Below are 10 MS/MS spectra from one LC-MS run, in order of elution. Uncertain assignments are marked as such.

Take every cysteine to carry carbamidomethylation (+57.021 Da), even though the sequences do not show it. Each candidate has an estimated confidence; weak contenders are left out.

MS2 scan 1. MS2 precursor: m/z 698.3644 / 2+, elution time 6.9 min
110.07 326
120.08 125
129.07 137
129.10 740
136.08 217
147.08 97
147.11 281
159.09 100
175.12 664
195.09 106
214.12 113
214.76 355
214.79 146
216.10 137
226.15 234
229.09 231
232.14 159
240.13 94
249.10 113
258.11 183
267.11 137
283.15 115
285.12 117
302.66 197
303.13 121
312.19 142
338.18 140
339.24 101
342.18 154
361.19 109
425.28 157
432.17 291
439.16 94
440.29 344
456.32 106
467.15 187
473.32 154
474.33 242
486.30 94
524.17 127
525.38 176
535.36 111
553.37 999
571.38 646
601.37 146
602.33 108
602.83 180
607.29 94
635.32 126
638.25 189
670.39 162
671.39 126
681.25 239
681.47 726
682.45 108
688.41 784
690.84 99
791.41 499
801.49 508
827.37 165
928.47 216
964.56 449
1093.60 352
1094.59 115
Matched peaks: 688.41 = y6; 129.10 = y1-H2O; 801.49 = y7; 964.56 = y8; 1093.60 = y9; 432.17 = b4; 147.11 = y1; 136.08 = Imm-Y; 602.83 = y10-NH3 2+; 670.39 = y6-H2O; 473.32 = y4; 601.37 = y5; 671.39 = y6-NH3; 303.13 = b3; 285.12 = b3-H2O; 602.33 = y10-H2O 2+; 147.08 = a2
Peptide matches:
* SSQEYISQGLRK [confident]
Modified residues: none
Calculated mass: 1394.7154 Da
Error: -0.8 ppm
Bond coverage: 7 of 11
Organism: Brachypodium distachyon

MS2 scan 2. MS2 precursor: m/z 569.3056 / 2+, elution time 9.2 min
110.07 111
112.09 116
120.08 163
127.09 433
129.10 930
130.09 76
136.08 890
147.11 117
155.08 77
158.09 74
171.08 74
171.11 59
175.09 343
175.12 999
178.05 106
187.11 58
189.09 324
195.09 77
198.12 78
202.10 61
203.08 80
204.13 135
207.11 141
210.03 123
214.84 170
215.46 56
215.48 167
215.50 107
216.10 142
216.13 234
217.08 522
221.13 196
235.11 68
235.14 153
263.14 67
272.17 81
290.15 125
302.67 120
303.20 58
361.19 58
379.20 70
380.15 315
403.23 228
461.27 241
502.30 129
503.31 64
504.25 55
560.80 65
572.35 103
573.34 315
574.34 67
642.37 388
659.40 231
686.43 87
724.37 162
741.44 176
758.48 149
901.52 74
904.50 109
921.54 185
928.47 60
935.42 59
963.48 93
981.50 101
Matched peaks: 175.12 = y1; 136.08 = Imm-Y; 217.08 = b2; 642.37 = y5-NH3; 189.09 = a2; 380.15 = b3; 461.27 = y7 2+; 659.40 = y5; 921.54 = y7; 741.44 = y6-NH3; 235.14 = internal-YV-CO; 758.48 = y6; 216.10 = internal-SQ; 112.09 = Imm-R-NH3; 904.50 = y7-NH3; 572.35 = y4; 963.48 = b8; 158.09 = y1-NH3; 263.14 = internal-YV; 560.80 = p-NH3 2+; 187.11 = internal-VS
Peptide matches:
* SEYVSQLRR [confident]
Modified residues: none
Calculated mass: 1136.5938 Da
Error: +2.5 ppm
Bond coverage: 5 of 8
Organism: Brachypodium distachyon

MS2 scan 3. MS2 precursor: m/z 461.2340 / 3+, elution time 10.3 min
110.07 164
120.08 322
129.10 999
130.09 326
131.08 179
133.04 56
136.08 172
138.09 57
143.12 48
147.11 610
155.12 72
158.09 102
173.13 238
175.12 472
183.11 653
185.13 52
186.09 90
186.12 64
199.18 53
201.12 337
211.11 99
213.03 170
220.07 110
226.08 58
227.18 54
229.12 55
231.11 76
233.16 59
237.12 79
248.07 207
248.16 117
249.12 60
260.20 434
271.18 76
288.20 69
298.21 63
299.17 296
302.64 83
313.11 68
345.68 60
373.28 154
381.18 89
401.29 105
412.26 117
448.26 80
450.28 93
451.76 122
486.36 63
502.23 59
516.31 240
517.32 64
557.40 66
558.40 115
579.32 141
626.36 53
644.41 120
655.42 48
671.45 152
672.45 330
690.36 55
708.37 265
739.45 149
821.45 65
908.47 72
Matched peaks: 175.12 = y1; 201.12 = a2; 120.08 = Imm-F; 708.37 = y5; 579.32 = y4; 158.09 = y1-NH3; 211.11 = b2-H2O; 450.28 = y3; 821.45 = y6; 345.68 = y5-H2O 2+; 690.36 = y5-H2O; 229.12 = b2
Peptide matches:
* EVENSIEEFKR isolated at M+2 [confident]
Modified residues: none
Calculated mass: 1378.6729 Da
Bond coverage: 6 of 10
Organism: Brachypodium distachyon

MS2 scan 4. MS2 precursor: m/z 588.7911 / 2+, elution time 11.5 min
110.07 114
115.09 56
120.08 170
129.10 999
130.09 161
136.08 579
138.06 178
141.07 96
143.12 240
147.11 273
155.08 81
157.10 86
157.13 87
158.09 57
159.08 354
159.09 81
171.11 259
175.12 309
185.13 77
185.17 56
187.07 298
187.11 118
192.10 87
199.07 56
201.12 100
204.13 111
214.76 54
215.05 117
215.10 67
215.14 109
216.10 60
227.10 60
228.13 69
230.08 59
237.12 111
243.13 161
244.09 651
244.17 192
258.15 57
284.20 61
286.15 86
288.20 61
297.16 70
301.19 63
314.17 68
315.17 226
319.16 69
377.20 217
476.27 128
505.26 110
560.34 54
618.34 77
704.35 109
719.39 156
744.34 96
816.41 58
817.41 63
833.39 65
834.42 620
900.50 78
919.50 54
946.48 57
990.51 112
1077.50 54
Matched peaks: 129.10 = y1-H2O; 147.11 = y1; 130.09 = y1-NH3; 719.39 = y7; 187.11 = a2; 204.13 = y2; 505.26 = y5; 618.34 = y6; 319.16 = y3; 215.10 = b2; 1077.50 = y10
Peptide matches:
* VDNETISVDGK [fairly confident]
Modified residues: none
Calculated mass: 1175.5670 Da
Error: +0.6 ppm
Bond coverage: 8 of 10
Organism: Brachypodium distachyon

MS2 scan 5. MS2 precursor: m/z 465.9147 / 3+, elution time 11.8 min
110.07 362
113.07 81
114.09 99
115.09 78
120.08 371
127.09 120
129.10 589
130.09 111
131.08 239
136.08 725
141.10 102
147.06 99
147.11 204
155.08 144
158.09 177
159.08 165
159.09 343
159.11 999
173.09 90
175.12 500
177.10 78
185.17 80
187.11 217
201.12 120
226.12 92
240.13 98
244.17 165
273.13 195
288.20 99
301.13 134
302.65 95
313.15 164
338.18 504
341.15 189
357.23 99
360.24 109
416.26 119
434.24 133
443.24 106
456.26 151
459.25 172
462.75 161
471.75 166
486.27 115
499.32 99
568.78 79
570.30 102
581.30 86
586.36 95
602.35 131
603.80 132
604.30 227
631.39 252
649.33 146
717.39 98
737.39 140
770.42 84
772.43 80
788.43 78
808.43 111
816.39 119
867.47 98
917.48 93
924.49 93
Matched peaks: no ion series assigned
Peptide matches: no confident match

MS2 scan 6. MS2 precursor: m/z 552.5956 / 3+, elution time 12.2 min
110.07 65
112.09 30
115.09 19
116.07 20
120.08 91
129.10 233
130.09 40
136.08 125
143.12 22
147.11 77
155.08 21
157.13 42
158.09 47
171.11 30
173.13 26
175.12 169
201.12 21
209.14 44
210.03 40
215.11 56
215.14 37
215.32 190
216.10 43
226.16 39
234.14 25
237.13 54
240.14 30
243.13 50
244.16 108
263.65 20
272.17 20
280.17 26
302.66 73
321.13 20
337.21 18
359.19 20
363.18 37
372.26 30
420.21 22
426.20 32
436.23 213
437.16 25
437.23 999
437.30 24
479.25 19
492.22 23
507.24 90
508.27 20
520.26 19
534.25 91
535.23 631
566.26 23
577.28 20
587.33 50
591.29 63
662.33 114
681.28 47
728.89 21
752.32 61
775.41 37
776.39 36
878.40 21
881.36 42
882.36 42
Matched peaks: 129.10 = y1-H2O; 662.33 = b7; 147.11 = y1; 110.07 = Imm-H; 591.29 = b6; 752.32 = y6; 237.13 = b2; 681.28 = y5; 209.14 = a2; 882.36 = y7 13C; 881.36 = y7; 130.09 = y1-NH3; 775.41 = b8; 234.14 = y2; 566.26 = y4; 520.26 = b5; 479.25 = b10-H2O 2+
Peptide matches:
* HVPEGAALEADW[Dioxidation]NSK [fairly confident]
Modified residues: dioxidation on W12
Calculated mass: 1654.7587 Da
Error: +3.8 ppm
Bond coverage: 10 of 14
Organism: Brachypodium distachyon

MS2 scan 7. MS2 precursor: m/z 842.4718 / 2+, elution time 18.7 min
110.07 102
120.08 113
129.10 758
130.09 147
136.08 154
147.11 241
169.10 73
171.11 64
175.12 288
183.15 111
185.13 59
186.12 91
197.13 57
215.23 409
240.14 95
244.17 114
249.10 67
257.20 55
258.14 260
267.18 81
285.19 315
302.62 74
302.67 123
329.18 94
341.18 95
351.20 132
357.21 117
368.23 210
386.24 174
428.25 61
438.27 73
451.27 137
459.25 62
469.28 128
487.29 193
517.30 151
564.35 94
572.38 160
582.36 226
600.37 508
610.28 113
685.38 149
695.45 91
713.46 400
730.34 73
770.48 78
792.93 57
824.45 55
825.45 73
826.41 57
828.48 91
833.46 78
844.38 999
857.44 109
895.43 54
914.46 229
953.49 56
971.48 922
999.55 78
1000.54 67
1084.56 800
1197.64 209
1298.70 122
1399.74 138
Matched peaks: 971.48 = y11; 1084.56 = y12; 129.10 = y1-H2O; 600.37 = b6; 713.46 = b7; 285.19 = b3; 258.14 = y2; 147.11 = y1; 914.46 = y10; 582.36 = b6-H2O; 368.23 = b4-H2O; 1197.64 = y13; 487.29 = b5; 386.24 = b4; 572.38 = a6; 685.38 = y7; 130.09 = y1-NH3; 1399.74 = y15; 469.28 = b5-H2O; 1298.70 = y14; 357.21 = y3; 857.44 = y9; 240.14 = y2-H2O; 329.18 = internal-SVAA; 186.12 = b2; 695.45 = b7-H2O; 267.18 = b3-H2O; 833.46 = p-H2O 2+; 770.48 = b8; 999.55 = b11; 169.10 = b2-NH3; 171.11 = internal-IG; 428.25 = y4; 257.20 = a3
Peptide matches:
* KGVTTIIGGGDSVAAVE[Dehydrated]K [fairly confident]
Modified residues: dehydration on E17
Calculated mass: 1682.9203 Da
Error: +5.2 ppm
Bond coverage: 13 of 17

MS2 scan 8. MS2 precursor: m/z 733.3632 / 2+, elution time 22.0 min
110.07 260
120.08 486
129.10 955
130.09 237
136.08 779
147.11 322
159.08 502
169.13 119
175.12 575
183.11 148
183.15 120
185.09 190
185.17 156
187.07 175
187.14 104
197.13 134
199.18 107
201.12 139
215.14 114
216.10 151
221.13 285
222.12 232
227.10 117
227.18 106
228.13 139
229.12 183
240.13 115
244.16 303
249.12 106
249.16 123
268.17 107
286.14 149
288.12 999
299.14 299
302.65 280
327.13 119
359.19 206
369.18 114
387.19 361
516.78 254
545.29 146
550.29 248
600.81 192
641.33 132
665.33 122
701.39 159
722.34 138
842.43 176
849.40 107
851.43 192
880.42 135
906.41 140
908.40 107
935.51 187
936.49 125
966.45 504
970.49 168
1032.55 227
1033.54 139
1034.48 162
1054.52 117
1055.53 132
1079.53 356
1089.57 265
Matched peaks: 288.12 = b3; 129.10 = y1-H2O; 966.45 = y8; 159.08 = b2; 387.19 = b4; 1079.53 = y9; 147.11 = y1; 550.29 = y4; 130.09 = y1-NH3; 359.19 = a4; 851.43 = y7; 286.14 = internal-GEV; 665.33 = y5; 369.18 = b4-H2O
Peptide matches:
* TGEVIDSVDNW[Trp->Kynurenin]VK [fairly confident]
Modified residues: oxidation to kynurenine on W11
Calculated mass: 1464.7096 Da
Error: +1.5 ppm
Bond coverage: 8 of 12
Organism: Brachypodium distachyon

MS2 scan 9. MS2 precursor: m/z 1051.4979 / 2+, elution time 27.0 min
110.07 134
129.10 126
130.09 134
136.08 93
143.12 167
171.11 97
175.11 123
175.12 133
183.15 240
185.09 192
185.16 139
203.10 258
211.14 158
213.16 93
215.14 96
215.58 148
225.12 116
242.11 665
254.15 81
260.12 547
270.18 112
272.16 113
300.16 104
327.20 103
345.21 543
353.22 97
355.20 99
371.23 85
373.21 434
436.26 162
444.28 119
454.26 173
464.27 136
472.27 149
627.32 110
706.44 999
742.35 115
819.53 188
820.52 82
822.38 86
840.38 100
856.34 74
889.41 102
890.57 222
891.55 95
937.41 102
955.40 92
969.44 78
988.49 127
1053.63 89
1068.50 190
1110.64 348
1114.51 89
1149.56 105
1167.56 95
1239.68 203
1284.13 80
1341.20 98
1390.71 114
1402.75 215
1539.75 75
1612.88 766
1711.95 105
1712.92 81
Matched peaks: no ion series assigned
Peptide matches: unknown

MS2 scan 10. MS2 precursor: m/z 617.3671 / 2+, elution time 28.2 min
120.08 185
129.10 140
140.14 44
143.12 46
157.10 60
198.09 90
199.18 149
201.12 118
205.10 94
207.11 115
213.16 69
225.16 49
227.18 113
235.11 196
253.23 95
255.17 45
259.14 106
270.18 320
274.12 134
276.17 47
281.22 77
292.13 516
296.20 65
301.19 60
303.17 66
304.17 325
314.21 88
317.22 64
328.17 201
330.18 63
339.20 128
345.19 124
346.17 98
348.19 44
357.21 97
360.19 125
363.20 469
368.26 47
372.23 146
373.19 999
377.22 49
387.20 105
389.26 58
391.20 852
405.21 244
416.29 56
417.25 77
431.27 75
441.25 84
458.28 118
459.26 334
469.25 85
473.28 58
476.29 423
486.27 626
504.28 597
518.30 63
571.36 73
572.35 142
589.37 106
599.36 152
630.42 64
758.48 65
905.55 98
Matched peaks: 120.08 = Imm-F; 129.10 = y1-H2O; 905.55 = y8; 198.09 = b3-H2O; 758.48 = y7; 630.42 = y6; 317.22 = y3; 416.29 = y4
Peptide matches:
* GTGLFQTIVGLK [leaning]

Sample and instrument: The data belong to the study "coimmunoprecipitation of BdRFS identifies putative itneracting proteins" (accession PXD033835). Species of origin: Brachypodium distachyon. Experimental condition: material: leaf; health: healthy; extract: co-immunoprecipitation eluate, in-gel trypsin digest. The proteins underwent trypsin digestion. Recorded with HCD fragmentation (instrument: Q Exactive HF).